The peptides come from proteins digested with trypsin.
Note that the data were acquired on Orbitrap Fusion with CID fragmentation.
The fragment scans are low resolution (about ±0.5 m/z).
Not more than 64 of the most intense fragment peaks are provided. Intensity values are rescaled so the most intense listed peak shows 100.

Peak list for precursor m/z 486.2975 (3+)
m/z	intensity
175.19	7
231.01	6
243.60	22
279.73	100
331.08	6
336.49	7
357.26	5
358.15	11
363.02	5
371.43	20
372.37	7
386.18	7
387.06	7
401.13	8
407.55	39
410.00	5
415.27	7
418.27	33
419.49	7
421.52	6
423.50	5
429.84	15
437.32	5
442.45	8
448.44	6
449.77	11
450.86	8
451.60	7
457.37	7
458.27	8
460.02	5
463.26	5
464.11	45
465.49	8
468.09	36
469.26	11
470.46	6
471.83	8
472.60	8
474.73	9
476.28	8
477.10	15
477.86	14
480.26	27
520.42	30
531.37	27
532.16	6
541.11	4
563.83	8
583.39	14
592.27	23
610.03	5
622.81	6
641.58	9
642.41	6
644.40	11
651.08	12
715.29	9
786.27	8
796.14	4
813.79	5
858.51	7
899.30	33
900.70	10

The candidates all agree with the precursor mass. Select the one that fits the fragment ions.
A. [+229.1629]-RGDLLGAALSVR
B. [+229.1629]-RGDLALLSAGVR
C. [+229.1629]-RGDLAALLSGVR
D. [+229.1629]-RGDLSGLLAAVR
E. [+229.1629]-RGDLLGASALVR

Selected: C, [+229.1629]-RGDLAALLSGVR.

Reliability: confident
Ions assigned:
175.19 → y1
279.73 → b3^2+
331.08 → y3
358.15 → y7^2+ or a1
386.18 → b1
407.55 → b6^2+
415.27 → a2
418.27 → y4
464.11 → b7^2+
480.26 → p-18^3+
520.42 → b8^2+
531.37 → y5
563.83 → b9^2+
583.39 → b10-18^2+
592.27 → b10^2+
644.40 → y6
715.29 → y7
786.27 → y8
899.30 → y9